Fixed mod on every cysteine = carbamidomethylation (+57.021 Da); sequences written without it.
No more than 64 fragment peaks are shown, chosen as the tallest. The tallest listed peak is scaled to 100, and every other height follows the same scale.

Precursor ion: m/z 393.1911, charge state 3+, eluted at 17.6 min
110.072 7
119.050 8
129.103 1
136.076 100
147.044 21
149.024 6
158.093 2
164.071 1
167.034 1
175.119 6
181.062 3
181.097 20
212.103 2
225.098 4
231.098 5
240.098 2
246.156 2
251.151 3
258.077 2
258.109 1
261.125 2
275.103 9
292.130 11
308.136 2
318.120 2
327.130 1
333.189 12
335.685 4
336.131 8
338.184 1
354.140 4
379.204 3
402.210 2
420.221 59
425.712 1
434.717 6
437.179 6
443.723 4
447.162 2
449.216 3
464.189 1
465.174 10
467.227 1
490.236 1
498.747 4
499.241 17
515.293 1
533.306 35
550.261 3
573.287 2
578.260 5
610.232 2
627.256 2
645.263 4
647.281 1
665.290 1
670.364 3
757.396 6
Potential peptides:
  YQESHLSSAR 0.99
Modifications: none
Formula: C49H76N16O18
Precursor mass error: -0.7 ppm
Explained intensity: 74%
Backbone bonds with an ion: 8 of 9
Protein: Nuclear pore membrane glycoprotein 210 (NUP210, Q8TEM1)
Residues: 863-872
Taxon: Homo sapiens
Observed mass: 1176.551 Da
Residues the ladder does not order: Y1-Q2
Annotation: imm(H) (110.07) | imm(Y) (136.08) | y1-NH3 (158.09) | y1 (175.12) | int(SH) (225.10) | int(QE-H2O) (240.10) | y2 (246.16) | int(HL) (251.15) | int(QE) (258.11) | b2-NH3 (275.10) | b2 (292.13) | y3 (333.19) | y6^2+ (335.69) | int(ESH-H2O) (336.13) | int(SHL) (338.18) | int(ESH) (354.14) | y7^2+ (379.20) | y4-H2O (402.21) | y4 (420.22) | y8-H2O^2+ (434.72) | y8^2+ (443.72) | int(ESHL) (467.23) | y9-H2O^2+ (498.75) | y9-NH3^2+ (499.24) | y5-H2O (515.29) | y5 (533.31) | b5-H2O (627.26) | b5 (645.26) | y6 (670.36) | y7 (757.40)

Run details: Derived from Homo sapiens. Dissociation method: HCD.